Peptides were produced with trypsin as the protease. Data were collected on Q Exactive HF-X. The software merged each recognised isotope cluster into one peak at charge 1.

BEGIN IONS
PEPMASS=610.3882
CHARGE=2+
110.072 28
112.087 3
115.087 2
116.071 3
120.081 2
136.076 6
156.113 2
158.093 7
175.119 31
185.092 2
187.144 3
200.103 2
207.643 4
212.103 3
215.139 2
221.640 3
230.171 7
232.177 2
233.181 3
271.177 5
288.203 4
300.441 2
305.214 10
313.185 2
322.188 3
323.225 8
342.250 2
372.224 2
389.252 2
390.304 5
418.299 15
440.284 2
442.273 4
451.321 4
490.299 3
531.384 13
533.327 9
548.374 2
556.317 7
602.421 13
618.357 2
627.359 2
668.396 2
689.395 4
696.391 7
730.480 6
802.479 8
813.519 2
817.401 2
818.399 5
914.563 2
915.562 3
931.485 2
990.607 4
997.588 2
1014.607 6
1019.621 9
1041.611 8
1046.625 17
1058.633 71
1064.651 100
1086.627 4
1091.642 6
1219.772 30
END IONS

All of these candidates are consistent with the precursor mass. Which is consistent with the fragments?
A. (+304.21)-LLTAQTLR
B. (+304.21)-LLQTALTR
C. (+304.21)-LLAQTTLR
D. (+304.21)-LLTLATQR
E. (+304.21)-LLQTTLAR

Answer: C

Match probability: 99%
Interpreted peaks: 175.119 [y_1]; 1219.772 [precursor]; 418.299 [b_1]; 531.384 [b_2]; 602.421 [b_3]; 305.214 [whole tag]; 802.479 [y_7]; 158.093 [y_1-17]; 730.480 [b_4]; 390.304 [a_1]; 271.177 [y_2-17]; 689.395 [y_6]; 288.203 [y_2]; 490.299 [y_4]; 112.087 [imm(R-17)]; 914.563 [b_6-18]; 372.224 [y_3-17]; 389.252 [y_3]; 813.519 [b_5-18]; 618.357 [y_5]